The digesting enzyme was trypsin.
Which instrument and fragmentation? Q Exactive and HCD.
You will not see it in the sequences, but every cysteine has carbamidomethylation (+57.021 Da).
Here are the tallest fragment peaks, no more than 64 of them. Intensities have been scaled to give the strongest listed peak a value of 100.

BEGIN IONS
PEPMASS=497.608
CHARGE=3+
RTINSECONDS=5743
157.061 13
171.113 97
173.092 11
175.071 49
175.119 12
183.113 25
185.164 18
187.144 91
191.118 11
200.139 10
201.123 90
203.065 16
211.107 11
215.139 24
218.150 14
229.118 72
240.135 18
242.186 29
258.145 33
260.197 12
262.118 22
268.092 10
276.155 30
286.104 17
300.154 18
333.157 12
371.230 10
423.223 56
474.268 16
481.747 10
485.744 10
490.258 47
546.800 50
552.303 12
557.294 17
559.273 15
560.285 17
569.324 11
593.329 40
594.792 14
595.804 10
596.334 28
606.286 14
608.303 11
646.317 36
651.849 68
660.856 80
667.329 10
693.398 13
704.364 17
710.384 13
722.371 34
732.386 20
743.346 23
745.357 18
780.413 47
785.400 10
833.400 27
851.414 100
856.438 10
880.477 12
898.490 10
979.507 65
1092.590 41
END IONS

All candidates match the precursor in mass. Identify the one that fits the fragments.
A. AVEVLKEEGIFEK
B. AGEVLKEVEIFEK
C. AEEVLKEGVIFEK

Choice A, AVEVLKEEGIFEK. Matched b and y ions per candidate: 15 for A, 3 for B and 4 for C.

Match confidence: 99%
Peak labels: {"b2": 171.113, "internal-VE-CO": 201.123, "internal-VE-H2O": 211.107, "internal-VE": 229.118, "internal-LK": 242.186, "y2-H2O": 258.145, "y2": 276.155, "b3": 300.154, "internal-LKE": 371.230, "y3": 423.223, "y8-NH3++": 481.747, "y8++": 490.258, "y9++": 546.800, "y5": 593.329, "y10++": 596.334, "y11-H2O++": 651.849, "y11++": 660.856, "y6-H2O": 704.364, "y12++": 710.384, "y6": 722.371, "y7-H2O": 833.400, "y7": 851.414, "b8-H2O": 880.477, "b8": 898.490, "y8": 979.507, "y9": 1092.590}